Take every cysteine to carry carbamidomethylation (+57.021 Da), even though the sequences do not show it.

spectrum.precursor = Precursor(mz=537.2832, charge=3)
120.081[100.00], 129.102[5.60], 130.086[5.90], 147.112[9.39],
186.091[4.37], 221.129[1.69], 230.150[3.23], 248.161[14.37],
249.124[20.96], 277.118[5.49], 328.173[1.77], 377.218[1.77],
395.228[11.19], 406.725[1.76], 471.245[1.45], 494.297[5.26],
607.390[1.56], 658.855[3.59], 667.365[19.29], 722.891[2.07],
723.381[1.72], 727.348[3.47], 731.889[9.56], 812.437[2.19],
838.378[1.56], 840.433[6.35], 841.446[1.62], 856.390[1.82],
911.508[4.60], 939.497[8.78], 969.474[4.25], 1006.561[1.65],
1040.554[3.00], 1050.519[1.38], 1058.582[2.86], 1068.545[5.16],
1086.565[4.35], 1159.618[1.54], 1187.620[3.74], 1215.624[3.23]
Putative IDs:
  FEGNRPTNSIVFTK (prob. 99%)
Modified residues: none; Chemical formula: C72H112N20O22; Precursor mass error: +1.1 ppm; Explained intensity: 79%; Cleavages seen: 8 of 13; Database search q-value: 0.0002; From protein: Glucose-6-phosphate isomerase (GPI, P06744); Position in protein: 468-481; Neutral mass: 1608.828 Da; Order taken from the database: G3-R5, P6-S9
Fragment ions:
147.112 → y1 +K
248.161 → y2 +T
395.228 → y3 +F
494.297 → y4 +V
607.390 → y5 +I
1006.561 → y9
667.365 → y12++ +GNR
731.889 → y13++ +E
277.118 → b2 +FE
1215.624 → b11
129.102 → y1-H2O
130.086 → y1-NH3
230.150 → y2-H2O
377.218 → y3-H2O
658.855 → y12-NH3++
722.891 → y13-H2O++
723.381 → y13-NH3++
249.124 → a2
1187.620 → a11
328.173 → internal GNR
120.081 → immonium F

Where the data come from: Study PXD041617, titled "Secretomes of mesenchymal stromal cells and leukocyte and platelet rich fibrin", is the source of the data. The sample was obtained from Homo sapiens. Sample details: material: L-PRF conditioned medium; extract: conditioned medium, 3 kDa ultrafiltration. Enzymatic digestion was performed using trypsin. Tandem mass spectra were obtained on LTQ Orbitrap Elite by means of HCD fragmentation.